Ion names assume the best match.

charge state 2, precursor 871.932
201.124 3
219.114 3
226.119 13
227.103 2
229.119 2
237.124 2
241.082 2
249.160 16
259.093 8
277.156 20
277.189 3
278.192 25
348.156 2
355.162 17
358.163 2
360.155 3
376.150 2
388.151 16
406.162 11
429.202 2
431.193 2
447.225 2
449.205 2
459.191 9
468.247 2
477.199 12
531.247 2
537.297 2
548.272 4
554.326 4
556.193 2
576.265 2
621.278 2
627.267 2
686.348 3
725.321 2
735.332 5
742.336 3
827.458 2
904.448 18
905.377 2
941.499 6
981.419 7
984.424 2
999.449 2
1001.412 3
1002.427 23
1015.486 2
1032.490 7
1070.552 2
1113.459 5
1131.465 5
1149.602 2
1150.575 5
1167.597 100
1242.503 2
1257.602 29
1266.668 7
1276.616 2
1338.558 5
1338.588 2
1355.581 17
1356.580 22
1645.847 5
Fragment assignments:
241.082  b2-H2O
259.093  b2
348.156  int. EFA
388.151  b3-H2O
406.162  b3
447.225  int. EFAV
449.205  a4
459.191  b4-H2O
477.199  b4
537.297  y4-NH3
548.272  a5
554.326  y4
576.265  b5
827.458  y7
941.499  y8
1070.552  y9
1150.575  y10-NH3
1167.597  y10
1266.668  y11
Rank 1: EEFAVPENSSVQQFK[Label:2H(4)]
Confidence in the match: 99%
Share of listed intensity explained: 39%; Backbone bonds with an ion: 8 of 14

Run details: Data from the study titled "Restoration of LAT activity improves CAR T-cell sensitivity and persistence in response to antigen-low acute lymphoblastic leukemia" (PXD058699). Sample species: Homo sapiens. Enzyme used for proteolysis: trypsin. Acquisition was done on Q Exactive HF-X. Where isotope peaks gave a fragment's charge, it was converted to its singly charged m/z.